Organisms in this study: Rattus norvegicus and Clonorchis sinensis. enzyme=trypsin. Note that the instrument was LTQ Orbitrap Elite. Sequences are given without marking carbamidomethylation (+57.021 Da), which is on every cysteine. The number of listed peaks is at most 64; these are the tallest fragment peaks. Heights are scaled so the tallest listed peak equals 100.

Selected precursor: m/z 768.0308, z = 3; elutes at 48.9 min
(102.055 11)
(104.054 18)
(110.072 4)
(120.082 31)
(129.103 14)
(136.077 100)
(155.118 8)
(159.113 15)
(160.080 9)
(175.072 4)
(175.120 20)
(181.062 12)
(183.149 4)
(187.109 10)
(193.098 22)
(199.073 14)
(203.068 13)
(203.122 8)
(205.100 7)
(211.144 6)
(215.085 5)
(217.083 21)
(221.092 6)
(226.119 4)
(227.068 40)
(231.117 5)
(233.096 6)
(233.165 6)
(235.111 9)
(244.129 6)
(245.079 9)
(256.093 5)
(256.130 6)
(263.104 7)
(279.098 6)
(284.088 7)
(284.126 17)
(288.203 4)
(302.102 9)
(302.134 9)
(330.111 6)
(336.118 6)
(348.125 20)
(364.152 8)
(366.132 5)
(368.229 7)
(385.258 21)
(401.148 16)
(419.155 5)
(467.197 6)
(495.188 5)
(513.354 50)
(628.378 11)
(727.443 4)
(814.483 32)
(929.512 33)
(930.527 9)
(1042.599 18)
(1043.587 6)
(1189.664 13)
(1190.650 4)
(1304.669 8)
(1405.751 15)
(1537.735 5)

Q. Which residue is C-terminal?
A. R (arginine).

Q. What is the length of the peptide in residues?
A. 20 residues in total.

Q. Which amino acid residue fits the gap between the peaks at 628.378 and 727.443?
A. A gap of 99.065 fits valine (V), residue mass 99.068.

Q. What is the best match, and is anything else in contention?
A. EDGYDSVMTDFIDSVDKPLR 0.99

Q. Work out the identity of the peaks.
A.
136.08,imm Y
513.35,y4
227.07,b2-H2O
929.51,y8
814.48,y7
120.08,imm F
193.10,internal GY-CO
217.08,a2
385.26,y3
348.13,internal MTD
175.12,y1
1042.60,y9
104.05,imm M
284.13,internal DSV-H2O
1405.75,y12
159.11,internal SV-CO
1189.66,y10
203.07,internal DS
628.38,y5
102.06,a1
187.11,internal SV
302.10,b3
302.13,internal DSV
245.08,b2
235.11,internal DF-CO
203.12,internal VM-CO
364.15,internal TDF
368.23,y3-NH3
284.09,b3-H2O
263.10,internal DF
205.10,internal MT-CO
211.14,internal PL
233.10,internal MT
244.13,internal DK
279.10,internal YD
221.09,internal GY
330.11,internal MTD-H2O
231.12,internal VM
215.09,internal MT-H2O
366.13,internal YDS
288.20,y2
183.15,internal PL-CO
727.44,y6
175.07,internal DS-CO